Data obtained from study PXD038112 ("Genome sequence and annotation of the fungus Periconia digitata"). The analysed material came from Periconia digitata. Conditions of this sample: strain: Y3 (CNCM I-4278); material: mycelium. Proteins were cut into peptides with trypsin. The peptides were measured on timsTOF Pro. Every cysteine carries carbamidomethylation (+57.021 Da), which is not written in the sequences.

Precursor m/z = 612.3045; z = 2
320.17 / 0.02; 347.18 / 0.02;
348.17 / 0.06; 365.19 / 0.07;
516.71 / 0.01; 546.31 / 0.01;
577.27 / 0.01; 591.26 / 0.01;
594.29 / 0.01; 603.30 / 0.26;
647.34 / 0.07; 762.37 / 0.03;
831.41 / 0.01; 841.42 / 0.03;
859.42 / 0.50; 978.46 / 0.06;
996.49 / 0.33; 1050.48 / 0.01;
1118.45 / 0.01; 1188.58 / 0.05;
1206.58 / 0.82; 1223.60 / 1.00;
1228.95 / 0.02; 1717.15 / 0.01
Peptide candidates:
#1 QVHPDTGISNR (almost certain, 99%)
Chemical formula: C50H82N18O18
Monoisotopic mass: 1222.6054 Da
Precursor mass error: -9.0 ppm
Intensity explained: 72%
Taxon: Periconia digitata
Neutral mass: 1222.594 Da
Order taken from the database: Q1-V2, G7-R11
Identified fragments: {"546.31": "y(5)", "647.34": "y(6)", "762.37": "y(7)", "859.42": "y(8)", "996.49": "y(9)", "365.19": "b(3)", "577.27": "b(5)", "841.42": "y(8)-H2O", "978.46": "y(9)-H2O", "347.18": "b(3)-H2O", "348.17": "b(3)-NH3", "831.41": "b(8)-NH3", "603.30": "prec-H2O 2+", "1223.60": "prec"}